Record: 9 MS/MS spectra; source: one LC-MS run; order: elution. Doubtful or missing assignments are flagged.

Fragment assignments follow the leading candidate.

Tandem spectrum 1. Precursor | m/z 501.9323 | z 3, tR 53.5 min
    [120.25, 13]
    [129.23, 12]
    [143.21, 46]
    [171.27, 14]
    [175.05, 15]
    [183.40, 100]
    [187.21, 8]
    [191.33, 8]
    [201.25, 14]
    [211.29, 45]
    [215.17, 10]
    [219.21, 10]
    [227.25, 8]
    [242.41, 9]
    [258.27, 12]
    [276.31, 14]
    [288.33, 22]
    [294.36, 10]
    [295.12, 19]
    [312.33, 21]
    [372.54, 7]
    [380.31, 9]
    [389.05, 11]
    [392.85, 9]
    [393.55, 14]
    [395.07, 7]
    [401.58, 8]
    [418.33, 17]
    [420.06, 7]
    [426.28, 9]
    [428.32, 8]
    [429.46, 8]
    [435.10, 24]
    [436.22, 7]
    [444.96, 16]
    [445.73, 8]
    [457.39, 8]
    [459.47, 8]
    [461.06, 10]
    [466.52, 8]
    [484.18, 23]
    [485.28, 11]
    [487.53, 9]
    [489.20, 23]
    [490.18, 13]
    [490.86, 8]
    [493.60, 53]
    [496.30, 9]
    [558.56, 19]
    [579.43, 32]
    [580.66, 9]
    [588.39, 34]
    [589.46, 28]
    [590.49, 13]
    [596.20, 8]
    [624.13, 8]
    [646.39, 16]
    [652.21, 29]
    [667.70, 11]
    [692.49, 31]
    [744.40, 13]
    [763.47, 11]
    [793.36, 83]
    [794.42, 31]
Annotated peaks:
276.31  y2 +EK
418.33  y4 +AA
489.20  y5 +A
588.39  y6 +V
744.40  y8 +GV
558.56  y11^2 +AK[+43.0058]E
624.13  y12^2 +M
667.70  y13^2 +S
171.27  b2 +GL
258.27  b3 +S
579.43  b12^2
143.21  a2
496.30  precursor-18^3
Peptide: GLSMAK[+43.0058]EGVVAAAEK
Confidence in the match: strong, 85%
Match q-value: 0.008
Neutral mass: 1502.775 Da

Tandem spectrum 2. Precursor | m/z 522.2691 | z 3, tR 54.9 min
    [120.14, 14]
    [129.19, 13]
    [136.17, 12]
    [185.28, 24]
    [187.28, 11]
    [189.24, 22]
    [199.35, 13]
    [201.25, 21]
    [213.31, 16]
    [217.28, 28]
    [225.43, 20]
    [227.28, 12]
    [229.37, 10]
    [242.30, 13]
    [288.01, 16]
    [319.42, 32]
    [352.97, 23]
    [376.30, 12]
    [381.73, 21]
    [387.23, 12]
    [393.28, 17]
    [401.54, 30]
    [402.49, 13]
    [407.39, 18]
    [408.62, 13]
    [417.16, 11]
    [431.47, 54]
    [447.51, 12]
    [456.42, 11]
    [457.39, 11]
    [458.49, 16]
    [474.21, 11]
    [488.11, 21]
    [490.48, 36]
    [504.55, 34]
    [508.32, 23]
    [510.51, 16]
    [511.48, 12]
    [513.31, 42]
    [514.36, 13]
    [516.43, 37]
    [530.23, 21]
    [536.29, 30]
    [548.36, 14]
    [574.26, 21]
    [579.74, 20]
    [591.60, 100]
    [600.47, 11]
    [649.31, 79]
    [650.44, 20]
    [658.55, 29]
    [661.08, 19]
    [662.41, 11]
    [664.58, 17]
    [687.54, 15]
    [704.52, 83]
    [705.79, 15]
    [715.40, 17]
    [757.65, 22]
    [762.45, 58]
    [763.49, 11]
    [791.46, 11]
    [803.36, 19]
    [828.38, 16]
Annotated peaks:
319.42  y3 +SGR
490.48  y4 +K[+43.0058]
591.60  y5 +T
704.52  y6 +L
352.97  y6^2
579.74  y11^2
536.29  b5
649.31  b6 +I
762.45  b7 +I
381.73  b7^2
431.47  b8^2 +V
488.11  b9^2 +L
508.32  a5
516.43  precursor-18^3
650.44  b6 iso1
763.49  b7 iso1
Peptide: C[+57.0215]C[+57.0215]SGAIIVLTK[+43.0058]SGR
Confidence in the match: strong, 90%
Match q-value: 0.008
Neutral mass: 1563.785 Da

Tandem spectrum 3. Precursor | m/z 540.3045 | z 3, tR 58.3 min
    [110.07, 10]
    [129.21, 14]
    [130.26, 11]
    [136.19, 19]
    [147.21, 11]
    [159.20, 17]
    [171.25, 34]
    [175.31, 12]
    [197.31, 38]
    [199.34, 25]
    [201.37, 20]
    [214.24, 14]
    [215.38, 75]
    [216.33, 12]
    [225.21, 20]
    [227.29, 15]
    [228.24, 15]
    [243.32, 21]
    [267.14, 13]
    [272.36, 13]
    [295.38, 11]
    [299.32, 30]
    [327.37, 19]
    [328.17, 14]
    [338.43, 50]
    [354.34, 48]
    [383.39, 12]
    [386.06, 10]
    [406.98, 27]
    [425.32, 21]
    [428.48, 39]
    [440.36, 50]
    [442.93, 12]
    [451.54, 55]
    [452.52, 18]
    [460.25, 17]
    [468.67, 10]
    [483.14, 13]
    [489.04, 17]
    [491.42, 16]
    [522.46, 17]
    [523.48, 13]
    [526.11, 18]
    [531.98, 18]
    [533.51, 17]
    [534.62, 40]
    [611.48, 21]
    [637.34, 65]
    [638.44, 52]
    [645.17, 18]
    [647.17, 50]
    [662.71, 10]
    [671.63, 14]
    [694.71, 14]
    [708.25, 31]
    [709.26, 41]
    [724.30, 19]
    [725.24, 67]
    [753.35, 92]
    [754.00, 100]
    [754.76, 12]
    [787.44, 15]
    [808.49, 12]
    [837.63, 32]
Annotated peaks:
175.31  y1 +R
428.48  y4 +VGP
483.14  y9^2
647.17  y13^2
753.35  b8
272.36  y2 or y5^2
299.32  b6^2 or a3
534.62  precursor-18^3
Peptide: QTPGGRGVPLLN[+0.9840]VGPR
Confidence in the match: weak, 45%
Neutral mass: 1617.892 Da

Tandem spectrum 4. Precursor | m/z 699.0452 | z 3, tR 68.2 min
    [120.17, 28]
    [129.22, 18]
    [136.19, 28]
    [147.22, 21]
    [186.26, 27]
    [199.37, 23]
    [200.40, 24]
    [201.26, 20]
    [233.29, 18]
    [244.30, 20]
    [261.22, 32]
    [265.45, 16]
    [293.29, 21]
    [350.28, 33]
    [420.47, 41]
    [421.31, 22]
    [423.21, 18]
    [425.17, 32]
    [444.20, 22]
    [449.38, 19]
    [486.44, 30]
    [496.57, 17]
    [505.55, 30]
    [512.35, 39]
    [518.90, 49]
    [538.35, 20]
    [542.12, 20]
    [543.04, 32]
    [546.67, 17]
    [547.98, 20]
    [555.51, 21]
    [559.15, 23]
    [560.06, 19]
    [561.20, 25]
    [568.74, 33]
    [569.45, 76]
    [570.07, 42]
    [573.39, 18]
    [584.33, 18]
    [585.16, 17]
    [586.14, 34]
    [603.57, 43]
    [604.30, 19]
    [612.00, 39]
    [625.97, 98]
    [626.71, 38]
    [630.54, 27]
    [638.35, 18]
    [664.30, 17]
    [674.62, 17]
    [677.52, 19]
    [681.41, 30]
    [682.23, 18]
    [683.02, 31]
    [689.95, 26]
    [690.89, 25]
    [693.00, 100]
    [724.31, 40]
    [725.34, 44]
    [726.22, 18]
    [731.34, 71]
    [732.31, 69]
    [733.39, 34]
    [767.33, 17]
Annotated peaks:
147.22  y1 +K
486.44  y4 +PEL
630.54  y6 +GS
731.34  y7 +T
420.47  b7^2
505.55  b9^2 +VA
569.45  b10^2 +Q
625.97  b11^2 +L
573.39  y5 or b5
693.00  precursor-18^3
120.17  immonium F
Peptide: TPFQVEHVAQLLTGSPELK picked at isotope +1
Confidence in the match: strong, 85%
Neutral mass: 2094.114 Da (M+1 peak)

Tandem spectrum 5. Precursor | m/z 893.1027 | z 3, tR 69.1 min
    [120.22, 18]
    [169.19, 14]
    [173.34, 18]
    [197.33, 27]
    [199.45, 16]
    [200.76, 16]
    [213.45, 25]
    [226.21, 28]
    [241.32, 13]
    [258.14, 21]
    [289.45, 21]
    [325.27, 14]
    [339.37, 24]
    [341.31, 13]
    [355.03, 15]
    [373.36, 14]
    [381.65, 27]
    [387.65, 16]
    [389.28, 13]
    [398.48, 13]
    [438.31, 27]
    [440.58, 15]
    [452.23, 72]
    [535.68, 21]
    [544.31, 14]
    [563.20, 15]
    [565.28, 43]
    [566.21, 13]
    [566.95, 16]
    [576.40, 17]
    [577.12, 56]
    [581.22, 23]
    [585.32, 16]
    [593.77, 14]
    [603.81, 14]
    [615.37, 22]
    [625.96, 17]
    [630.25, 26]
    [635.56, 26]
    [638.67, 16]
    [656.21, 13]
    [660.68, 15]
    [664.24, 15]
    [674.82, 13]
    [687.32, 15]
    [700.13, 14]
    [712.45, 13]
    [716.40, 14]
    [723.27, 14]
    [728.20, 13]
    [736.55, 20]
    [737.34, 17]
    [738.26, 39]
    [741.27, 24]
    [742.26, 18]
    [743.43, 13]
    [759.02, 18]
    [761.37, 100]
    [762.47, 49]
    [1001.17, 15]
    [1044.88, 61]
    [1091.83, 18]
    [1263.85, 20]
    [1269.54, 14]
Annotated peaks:
452.23  y3 +YNR
565.28  y4 +I
664.24  y5 +V
761.37  y6 +P
741.27  b6
723.27  b6-18
566.21  y4 iso1
762.47  y6 iso1
Peptide: IFHDLDMLTTVQEENEPVIYNR picked at isotope +1
Confidence in the match: very weak, 30%
Next best: IFHDLDMLTTVQEEN[+0.9840]EPVIYNR [very weak, 20%]; IFHDLDMLTTVQ[+0.9840]EENEPVIYNR [very weak, 10%]
Neutral mass: 2676.286 Da (M+1 peak)

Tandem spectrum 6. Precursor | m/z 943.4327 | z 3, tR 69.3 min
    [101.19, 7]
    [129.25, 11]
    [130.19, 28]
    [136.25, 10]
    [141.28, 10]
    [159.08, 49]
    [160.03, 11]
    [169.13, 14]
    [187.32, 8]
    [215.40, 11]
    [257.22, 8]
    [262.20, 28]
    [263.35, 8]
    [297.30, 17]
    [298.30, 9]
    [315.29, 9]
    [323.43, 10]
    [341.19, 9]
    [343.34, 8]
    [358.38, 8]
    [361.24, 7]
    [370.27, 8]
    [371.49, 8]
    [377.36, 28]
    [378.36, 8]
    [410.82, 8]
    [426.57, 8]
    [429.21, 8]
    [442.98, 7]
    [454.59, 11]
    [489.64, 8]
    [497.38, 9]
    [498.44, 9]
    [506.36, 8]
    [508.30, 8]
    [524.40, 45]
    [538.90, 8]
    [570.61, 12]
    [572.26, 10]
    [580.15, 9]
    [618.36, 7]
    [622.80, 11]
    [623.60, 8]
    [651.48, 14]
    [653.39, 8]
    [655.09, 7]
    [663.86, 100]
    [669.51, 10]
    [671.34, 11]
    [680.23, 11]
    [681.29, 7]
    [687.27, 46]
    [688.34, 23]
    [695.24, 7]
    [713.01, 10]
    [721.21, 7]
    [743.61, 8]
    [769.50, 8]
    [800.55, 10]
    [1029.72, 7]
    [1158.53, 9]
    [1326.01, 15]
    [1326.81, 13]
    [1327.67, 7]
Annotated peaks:
262.20  y2 +DK
377.36  y3 +D
524.40  y4 +F
687.27  y5 +Y
800.55  y6 +L
1029.72  y8 +QT
1158.53  y9 +Q[+0.9840]
580.15  y9^2
663.86  y11^2 +PA
721.21  y12^2 +N
215.40  b2 +VD
343.34  b3 +Q
572.26  b5 +ND
695.24  b12^2
129.25  y1-18
130.19  y1-17
506.36  y4-18
769.50  b7-18
187.32  a2
315.29  a3
669.51  y5-18 or b6-17
136.25  immonium Y
159.08  immonium W
378.36  y3 iso1
688.34  y5 iso1
Peptide: VDQNDNTSLQWSNPAQ[+0.9840]QTLYFDDK
Confidence in the match: moderate, 70%
Next best: VDQNDNTSLQWSNPAQQ[+0.9840]TLYFDDK [very weak, 15%]; VDQNDNTSLQWSNPAQQTLYFDDK picked at isotope +1 [very weak, 5%]
Neutral mass: 2827.276 Da

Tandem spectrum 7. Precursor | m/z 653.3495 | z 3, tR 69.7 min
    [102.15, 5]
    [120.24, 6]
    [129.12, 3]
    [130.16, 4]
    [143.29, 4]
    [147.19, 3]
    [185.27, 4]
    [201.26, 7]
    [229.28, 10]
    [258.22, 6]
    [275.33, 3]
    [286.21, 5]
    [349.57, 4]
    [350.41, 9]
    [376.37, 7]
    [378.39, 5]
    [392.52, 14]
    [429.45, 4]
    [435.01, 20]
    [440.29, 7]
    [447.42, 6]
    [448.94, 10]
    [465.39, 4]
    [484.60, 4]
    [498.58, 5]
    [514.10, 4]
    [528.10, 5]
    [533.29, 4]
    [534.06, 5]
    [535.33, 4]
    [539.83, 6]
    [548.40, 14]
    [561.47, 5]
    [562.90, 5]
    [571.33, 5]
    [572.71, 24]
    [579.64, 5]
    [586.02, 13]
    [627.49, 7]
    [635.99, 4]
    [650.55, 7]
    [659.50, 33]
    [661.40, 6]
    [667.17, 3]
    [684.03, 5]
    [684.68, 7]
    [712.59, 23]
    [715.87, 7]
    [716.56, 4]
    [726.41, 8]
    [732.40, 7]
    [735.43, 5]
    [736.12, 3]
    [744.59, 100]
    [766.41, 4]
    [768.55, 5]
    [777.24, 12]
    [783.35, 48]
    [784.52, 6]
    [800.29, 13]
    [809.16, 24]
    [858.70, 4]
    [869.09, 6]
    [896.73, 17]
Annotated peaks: nothing assigned
Peptide: no peptide assigned
Neutral mass: 1957.027 Da

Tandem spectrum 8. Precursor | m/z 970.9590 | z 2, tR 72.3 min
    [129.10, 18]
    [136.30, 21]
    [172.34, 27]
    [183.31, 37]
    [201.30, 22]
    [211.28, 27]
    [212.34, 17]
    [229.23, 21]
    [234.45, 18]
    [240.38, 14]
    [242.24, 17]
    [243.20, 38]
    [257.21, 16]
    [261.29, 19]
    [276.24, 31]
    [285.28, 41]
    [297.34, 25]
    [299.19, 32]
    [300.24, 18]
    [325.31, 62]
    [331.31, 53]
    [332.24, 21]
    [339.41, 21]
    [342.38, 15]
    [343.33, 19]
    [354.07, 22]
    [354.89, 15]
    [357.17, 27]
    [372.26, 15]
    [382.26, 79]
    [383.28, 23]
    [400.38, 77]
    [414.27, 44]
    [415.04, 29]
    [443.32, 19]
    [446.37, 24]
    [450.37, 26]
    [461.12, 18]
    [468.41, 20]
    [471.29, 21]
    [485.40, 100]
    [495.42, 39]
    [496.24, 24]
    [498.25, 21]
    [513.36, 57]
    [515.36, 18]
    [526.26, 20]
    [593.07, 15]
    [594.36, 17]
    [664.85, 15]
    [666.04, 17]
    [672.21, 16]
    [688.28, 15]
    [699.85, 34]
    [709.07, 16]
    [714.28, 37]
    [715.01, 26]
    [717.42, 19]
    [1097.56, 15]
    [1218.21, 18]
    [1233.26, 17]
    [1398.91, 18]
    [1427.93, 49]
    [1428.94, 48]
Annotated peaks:
234.45  y2 +SK
331.31  y3 +P
446.37  y4 +D
666.04  y11^2
1427.93  y12 +P
714.28  y12^2
229.23  b2 +EV
343.33  b3 +N
400.38  b4 +G
513.36  b5 +L
129.10  y1-18
211.28  b2-18
325.31  b3-18
382.26  b4-18
495.42  b5-18
201.30  a2
372.26  a4
485.40  a5
136.30  immonium Y
1428.94  y12 iso1
Peptide: EVNGLPIMESNYFDPSK picked at isotope +1
Confidence in the match: strong, 85%
Neutral mass: 1939.903 Da (M+1 peak)

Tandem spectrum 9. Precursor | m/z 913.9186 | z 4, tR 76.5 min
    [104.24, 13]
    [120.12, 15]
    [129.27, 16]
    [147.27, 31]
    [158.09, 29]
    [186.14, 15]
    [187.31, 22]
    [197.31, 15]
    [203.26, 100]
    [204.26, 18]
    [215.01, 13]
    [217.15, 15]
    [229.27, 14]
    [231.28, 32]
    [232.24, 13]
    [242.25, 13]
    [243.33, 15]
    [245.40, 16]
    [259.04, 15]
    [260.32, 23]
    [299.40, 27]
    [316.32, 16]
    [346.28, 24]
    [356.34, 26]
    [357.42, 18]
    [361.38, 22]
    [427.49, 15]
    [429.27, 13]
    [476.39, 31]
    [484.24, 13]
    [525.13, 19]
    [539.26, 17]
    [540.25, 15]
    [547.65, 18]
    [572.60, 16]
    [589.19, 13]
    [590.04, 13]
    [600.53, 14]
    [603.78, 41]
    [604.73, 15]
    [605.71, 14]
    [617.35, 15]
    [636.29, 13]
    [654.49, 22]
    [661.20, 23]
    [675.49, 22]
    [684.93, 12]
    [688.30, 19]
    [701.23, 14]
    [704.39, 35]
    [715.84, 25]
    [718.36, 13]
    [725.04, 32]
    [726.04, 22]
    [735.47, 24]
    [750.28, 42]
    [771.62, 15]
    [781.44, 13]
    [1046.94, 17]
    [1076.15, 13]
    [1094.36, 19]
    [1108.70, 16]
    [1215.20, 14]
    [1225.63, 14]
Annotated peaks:
147.27  y1 +K
260.32  y2 +I
361.38  y3 +T
476.39  y4 +D
704.39  y6 +DL
603.78  y10^2
725.04  y12^2 +QN
231.28  b2 +MV
346.28  b3 +D
718.36  b6 +EDQ
129.27  y1-18
243.33  y2-17
203.26  a2
104.24  immonium M
Peptide: MVDEDQDEEEEKDSILGQLQNLQNM[+15.9949]DLDTIK picked at isotope +1
Confidence in the match: moderate, 65%
Next best: MVDEDQDEEEEKDSILGQLQNLQN[+0.9840]M[+15.9949]DLDTIK [very weak, 20%]
Either deamidation, or the instrument picked a heavier isotope.
Neutral mass: 3651.645 Da (M+1 peak)

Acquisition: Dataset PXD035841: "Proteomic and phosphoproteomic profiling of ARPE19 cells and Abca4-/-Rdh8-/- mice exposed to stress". The study covers Homo sapiens and Mus musculus. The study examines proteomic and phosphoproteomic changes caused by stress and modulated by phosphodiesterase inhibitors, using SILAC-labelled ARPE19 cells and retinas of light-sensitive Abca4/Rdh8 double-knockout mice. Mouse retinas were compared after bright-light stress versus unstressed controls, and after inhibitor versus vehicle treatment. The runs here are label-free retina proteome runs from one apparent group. Sample details: genotype: Abca4-/-Rdh8-/- double knockout; material: retina. The digesting enzyme was trypsin. The spectra come from Orbitrap Fusion Lumos, and fragmentation was by HCD. Expect fragment mass errors of up to 0.5 m/z.